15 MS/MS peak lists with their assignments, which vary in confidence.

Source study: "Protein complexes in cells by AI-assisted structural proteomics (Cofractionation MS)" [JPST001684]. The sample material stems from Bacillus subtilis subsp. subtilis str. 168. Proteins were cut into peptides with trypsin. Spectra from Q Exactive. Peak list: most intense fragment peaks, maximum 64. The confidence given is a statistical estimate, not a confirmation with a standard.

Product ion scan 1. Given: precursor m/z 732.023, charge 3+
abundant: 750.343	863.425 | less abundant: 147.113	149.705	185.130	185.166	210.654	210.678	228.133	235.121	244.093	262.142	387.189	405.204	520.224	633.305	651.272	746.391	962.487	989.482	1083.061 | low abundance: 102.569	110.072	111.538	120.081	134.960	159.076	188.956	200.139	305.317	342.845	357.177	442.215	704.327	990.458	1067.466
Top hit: HPETGEVLVNENELIDE(me)DK
Estimated confidence: 0.80
Not ruled out: HPETGEVLVNENELIDED(me)K, probability 0.05
From protein: DNA-directed RNA polymerase subunit beta' (rpoC, P37871)
Ion assignments, assuming the first: 110.072 [immonium H], 147.113 [y(1)], 159.076 [int(TG)], 235.121 [b(2)], 244.093 [int(NE)], 262.142 [y(2)], 357.177 [int(NEL)], 387.189 [y(3)-H2O], 405.204 [y(3)], 520.224 [y(4)], 633.305 [y(5)], 651.272 [b(6)], 746.391 [y(6)], 750.343 [b(7)], 863.425 [b(8)], 962.487 [b(9)], 989.482 [y(8)]

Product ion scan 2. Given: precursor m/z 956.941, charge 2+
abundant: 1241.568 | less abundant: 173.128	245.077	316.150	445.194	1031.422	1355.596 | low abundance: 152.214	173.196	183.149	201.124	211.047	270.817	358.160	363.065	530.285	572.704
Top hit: not identified

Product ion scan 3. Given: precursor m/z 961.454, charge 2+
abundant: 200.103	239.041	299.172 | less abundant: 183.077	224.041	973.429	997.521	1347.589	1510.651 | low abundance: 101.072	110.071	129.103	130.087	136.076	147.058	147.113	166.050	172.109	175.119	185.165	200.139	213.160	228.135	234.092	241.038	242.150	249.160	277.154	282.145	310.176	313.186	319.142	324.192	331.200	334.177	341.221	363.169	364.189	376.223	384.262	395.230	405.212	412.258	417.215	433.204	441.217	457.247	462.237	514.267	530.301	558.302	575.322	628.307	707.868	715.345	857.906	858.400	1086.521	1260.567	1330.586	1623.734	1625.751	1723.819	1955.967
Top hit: AQVLYSC[+71.0371]IDE[+14.0157]SNGFYK
Estimated confidence: 0.40
Ion assignments: 101.072 [immonium Q], 129.103 [y(1)-H2O], 130.087 [y(1)-NH3], 136.076 [immonium Y], 147.113 [y(1)], 172.109 [a(2)], 183.077 [b(2)-NH3], 185.165 [int(VL-CO)], 200.103 [b(2)], 200.139 [int(QV-CO)], 213.160 [int(VL)], 228.135 [int(QV)], 249.160 [int(LY-CO)], 277.154 [int(LY)], 282.145 [b(3)-NH3], 299.172 [b(3)], 310.176 [y(2)], 319.142 [int(NGF)], 341.221 [int(QVL)], 364.189 [int(LYS)], 376.223 [int(VLY)], 384.262 [a(4)], 395.230 [b(4)-NH3], 412.258 [b(4)], 457.247 [y(3)], 514.267 [y(4)], 558.302 [b(5)-NH3], 575.322 [b(5)], 628.307 [y(5)], 715.345 [y(6)], 858.400 [y(7)], 973.429 [y(8)], 1086.521 [y(9)], 1260.567 [y(10)], 1330.586 [y(11)-NH3], 1347.589 [y(11)], 1510.651 [y(12)], 1623.734 [y(13)]

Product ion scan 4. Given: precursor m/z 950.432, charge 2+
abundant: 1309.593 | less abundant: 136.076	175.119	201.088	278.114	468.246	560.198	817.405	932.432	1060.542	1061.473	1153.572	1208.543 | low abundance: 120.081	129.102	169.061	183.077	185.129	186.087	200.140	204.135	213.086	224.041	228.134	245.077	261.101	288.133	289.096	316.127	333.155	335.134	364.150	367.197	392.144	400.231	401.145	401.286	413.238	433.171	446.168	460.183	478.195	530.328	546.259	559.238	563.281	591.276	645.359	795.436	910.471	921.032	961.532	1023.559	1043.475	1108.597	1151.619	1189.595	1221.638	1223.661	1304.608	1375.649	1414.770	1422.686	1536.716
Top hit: E(me)GYNITFEDGDDEILR
Estimated confidence: 0.90
Calculated mass: 1898.8534 Da; Matched intensity: 58%; From protein: Aryl-phospho-beta-D-glucosidase BglA (bglA, P42973)
Ion assignments: 120.081 [immonium F], 136.076 [immonium Y], 175.119 [y(1)], 183.077 [b(2)-H2O], 200.140 [int(NI-CO)], 201.088 [b(2)], 228.134 [int(NI)], 245.077 [int(ED)], 278.114 [int(YN)], 335.134 [int(GYN)], 364.150 [b(3)], 392.144 [int(FED)], 401.286 [y(3)], 460.183 [b(4)-H2O], 478.195 [b(4)], 530.328 [y(4)], 563.281 [a(5)], 591.276 [b(5)], 645.359 [y(5)], 817.405 [y(7)], 932.432 [y(8)], 1043.475 [y(9)-H2O], 1061.473 [y(9)], 1208.543 [y(10)], 1309.593 [y(11)], 1422.686 [y(12)], 1536.716 [y(13)]

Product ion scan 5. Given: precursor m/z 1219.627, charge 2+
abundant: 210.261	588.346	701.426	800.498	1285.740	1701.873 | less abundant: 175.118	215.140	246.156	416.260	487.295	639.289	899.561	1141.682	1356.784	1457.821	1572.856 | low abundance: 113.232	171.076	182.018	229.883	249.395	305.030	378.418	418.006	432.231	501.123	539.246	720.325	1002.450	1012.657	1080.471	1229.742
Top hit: unknown

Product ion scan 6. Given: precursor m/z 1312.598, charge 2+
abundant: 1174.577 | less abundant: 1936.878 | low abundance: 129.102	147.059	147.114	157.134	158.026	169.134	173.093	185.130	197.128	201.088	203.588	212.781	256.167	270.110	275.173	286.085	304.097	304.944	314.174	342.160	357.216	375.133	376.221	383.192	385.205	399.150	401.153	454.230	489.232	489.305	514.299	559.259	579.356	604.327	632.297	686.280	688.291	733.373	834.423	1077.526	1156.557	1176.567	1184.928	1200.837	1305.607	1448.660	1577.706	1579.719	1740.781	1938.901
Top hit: ALAEC[+71.0371]EPVYEE[+14.0157]MPGWTEDITGAK
Estimated confidence: 0.35
Ion assignments: 129.102 [y(1)-H2O], 147.114 [y(1)], 157.134 [a(2)], 169.134 [int(PV-CO)], 173.093 [int(AE-CO)], 185.130 [b(2)], 197.128 [int(PV)], 201.088 [int(AE)], 256.167 [b(3)], 275.173 [y(3)], 286.085 [int(EC[+71.0371]-H2O)], 304.097 [int(EC[+71.0371])], 314.174 [int(LAE)], 357.216 [a(4)], 375.133 [int(AEC[+71.0371])], 376.221 [y(4)], 385.205 [b(4)], 401.153 [int(C[+71.0371]EP)], 489.232 [int(EPVY)], 489.305 [y(5)], 559.259 [b(5)], 604.327 [y(6)], 632.297 [int(PVYEE[+14.0157])], 686.280 [int(PGWTED)], 688.291 [b(6)], 733.373 [y(7)], 834.423 [y(8)], 1077.526 [y(10)], 1156.557 [y(11)-H2O], 1174.577 [y(11)], 1305.607 [y(12)], 1448.660 [y(13)], 1577.706 [y(14)], 1740.781 [y(15)], 1936.878 [y(17)]

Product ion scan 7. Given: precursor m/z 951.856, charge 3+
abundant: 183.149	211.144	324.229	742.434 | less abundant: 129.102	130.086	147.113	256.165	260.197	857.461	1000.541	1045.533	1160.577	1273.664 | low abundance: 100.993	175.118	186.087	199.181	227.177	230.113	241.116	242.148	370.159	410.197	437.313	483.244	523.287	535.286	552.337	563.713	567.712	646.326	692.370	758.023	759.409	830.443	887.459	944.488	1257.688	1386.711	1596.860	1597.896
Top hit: AALFDQLAGISGIPILLDTSDPE(me)EIIK
Estimated confidence: 0.45
Not ruled out: AALFDQLAGISGIPILLDTSDPEE(me)IIK, probability 0.45
From protein: NAD-dependent malic enzyme 1 (mleA, P54572)
Ion assignments, assuming the first: 129.102 [y(1)-H2O], 130.086 [y(1)-NH3], 147.113 [y(1)], 183.149 [int(IP-CO)], 199.181 [int(IL-CO)], 211.144 [int(IP)], 227.177 [int(IL)], 241.116 [int(PE(me))], 242.148 [int(QL)], 256.165 [b(3)], 260.197 [y(2)], 324.229 [int(IPI)], 370.159 [int(PE(me)E)], 437.313 [int(IPIL)], 483.244 [int(PE(me)EI)], 552.337 [int(PILLD)], 646.326 [b(6)], 742.434 [y(6)], 759.409 [b(7)], 830.443 [b(8)], 857.461 [y(7)], 887.459 [b(9)], 944.488 [y(8)], 1000.541 [b(10)], 1045.533 [y(9)], 1160.577 [y(10)], 1257.688 [b(13)], 1273.664 [y(11)], 1386.711 [y(12)], 1596.860 [y(14)]

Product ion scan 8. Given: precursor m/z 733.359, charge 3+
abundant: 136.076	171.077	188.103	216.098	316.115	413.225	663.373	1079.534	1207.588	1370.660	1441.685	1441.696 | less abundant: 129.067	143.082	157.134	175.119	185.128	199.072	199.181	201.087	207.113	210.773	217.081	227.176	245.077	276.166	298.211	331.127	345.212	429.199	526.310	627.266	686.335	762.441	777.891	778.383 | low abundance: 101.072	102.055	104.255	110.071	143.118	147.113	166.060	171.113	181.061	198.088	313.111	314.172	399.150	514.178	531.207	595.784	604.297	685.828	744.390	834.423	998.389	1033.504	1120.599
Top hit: NTDEALLAYQN(-nh3)GYVHLHTR
Estimated confidence: 0.70
Ion assignments: 101.072 [immonium Q], 102.055 [immonium E], 110.071 [immonium H], 136.076 [immonium Y], 157.134 [int(AL-CO)], 175.119 [y(1)], 185.128 [int(AL)], 188.103 [a(2)], 198.088 [b(2)-H2O], 199.072 [b(2)-NH3], 199.181 [int(LL-CO)], 201.087 [int(EA)], 207.113 [y(3)++], 216.098 [b(2)], 217.081 [int(TD)], 227.176 [int(LL)], 245.077 [int(DE)], 276.166 [y(2)], 298.211 [int(ALL)], 313.111 [b(3)-H2O], 314.172 [int(EAL)], 316.115 [int(DEA)], 331.127 [b(3)], 413.225 [y(3)], 429.199 [int(DEAL)], 514.178 [b(5)-NH3], 526.310 [y(4)], 531.207 [b(5)], 595.784 [y(10)-NH3++], 604.297 [y(10)++], 627.266 [b(6)-NH3], 663.373 [y(5)], 685.828 [y(11)++], 686.335 [y(11)++ isotope], 762.441 [y(6)], 777.891 [y(13)++], 834.423 [y(14)++], 1033.504 [y(18)-H2O++], 1079.534 [y(9)], 1207.588 [y(10)], 1370.660 [y(11)], 1441.696 [y(12)]

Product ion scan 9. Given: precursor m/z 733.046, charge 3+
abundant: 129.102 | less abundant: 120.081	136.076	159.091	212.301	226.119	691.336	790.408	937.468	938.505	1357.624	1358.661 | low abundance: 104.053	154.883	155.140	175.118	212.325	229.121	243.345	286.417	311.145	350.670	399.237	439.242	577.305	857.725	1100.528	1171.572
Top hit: no confident match

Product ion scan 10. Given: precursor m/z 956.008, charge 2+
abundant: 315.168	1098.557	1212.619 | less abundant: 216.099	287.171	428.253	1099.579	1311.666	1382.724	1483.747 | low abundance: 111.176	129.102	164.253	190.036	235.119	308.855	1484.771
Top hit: SAGVITAVNPHLGYE(me)AAAR
Estimated confidence: 0.30
Ion assignments: 216.099 [b(3)], 235.119 [int(PH)], 287.171 [a(4)], 315.168 [b(4)], 428.253 [b(5)], 1212.619 [y(11)], 1382.724 [y(13)]

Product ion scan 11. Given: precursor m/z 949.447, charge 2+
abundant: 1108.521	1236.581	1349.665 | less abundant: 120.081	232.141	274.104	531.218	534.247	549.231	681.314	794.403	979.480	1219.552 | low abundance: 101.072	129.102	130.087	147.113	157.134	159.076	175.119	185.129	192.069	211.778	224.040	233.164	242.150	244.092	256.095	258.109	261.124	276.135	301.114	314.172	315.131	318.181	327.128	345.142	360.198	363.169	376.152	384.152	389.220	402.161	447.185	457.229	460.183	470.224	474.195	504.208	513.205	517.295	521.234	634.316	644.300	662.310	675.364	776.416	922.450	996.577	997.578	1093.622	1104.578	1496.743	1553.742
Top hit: unknown

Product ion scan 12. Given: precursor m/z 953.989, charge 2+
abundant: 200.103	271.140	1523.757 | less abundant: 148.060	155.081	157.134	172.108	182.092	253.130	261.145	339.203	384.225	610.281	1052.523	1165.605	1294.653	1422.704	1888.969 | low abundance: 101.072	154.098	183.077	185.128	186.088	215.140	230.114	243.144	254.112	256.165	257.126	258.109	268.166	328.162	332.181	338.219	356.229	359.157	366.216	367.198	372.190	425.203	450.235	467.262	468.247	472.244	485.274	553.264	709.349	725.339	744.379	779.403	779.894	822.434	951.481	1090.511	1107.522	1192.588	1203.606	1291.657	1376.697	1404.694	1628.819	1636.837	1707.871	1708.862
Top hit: unidentified

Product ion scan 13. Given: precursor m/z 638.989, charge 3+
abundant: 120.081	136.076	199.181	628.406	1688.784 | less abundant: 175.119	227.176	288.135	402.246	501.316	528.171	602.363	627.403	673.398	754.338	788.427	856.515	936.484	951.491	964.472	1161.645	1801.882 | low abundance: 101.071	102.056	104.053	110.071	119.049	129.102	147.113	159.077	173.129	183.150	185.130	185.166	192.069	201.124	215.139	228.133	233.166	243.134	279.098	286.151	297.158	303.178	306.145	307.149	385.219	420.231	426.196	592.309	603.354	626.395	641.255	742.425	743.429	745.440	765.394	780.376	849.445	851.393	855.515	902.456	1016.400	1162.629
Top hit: ILENFDPIYDATVVQR plus a sodium ion in place of a proton (+21.982 Da), site not determined
Estimated confidence: 0.90
From protein: Glutamyl-tRNA(Gln) amidotransferase subunit A (gatA, O06491)
Ion assignments: 101.071 [immonium Q], 102.056 [immonium E], 120.081 [immonium F], 136.076 [immonium Y], 173.129 [int(TV-CO)], 175.119 [y(1)], 199.181 [a(2)], 201.124 [int(TV)], 215.139 [int(LE-CO)], 227.176 [b(2)], 228.133 [int(VQ)], 243.134 [int(LE)], 279.098 [int(YD)], 286.151 [y(2)-NH3], 303.178 [y(2)], 385.219 [y(3)-NH3], 402.246 [y(3)], 501.316 [y(4)], 528.171 [int(ENFD(na))], 602.363 [y(5)], 673.398 [y(6)], 754.338 [b(6)], 780.376 [y(13)++], 788.427 [y(7)], 851.393 [b(7)], 936.484 [a(8)], 951.491 [y(8)], 964.472 [b(8)], 1688.784 [y(14)], 1801.882 [y(15)]

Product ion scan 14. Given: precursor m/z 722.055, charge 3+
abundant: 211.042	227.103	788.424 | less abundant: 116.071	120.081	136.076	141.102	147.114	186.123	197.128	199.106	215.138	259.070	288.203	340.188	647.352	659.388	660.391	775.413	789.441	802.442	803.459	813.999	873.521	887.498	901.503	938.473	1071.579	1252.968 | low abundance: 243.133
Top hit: RLFEIEVPEIYDGTVE(me)LK
Estimated confidence: 0.35
Ion assignments: 120.081 [immonium F], 136.076 [immonium Y], 147.114 [y(1)], 340.188 [int(PEI)], 659.388 [b(5)], 660.391 [y(6)], 775.413 [y(7)], 788.424 [b(6)], 887.498 [b(7)], 938.473 [y(8)]

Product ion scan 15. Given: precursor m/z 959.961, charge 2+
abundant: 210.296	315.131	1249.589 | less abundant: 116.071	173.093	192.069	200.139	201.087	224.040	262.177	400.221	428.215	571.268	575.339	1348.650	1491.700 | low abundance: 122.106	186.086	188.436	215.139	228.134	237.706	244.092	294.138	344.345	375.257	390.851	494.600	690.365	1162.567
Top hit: no reliable match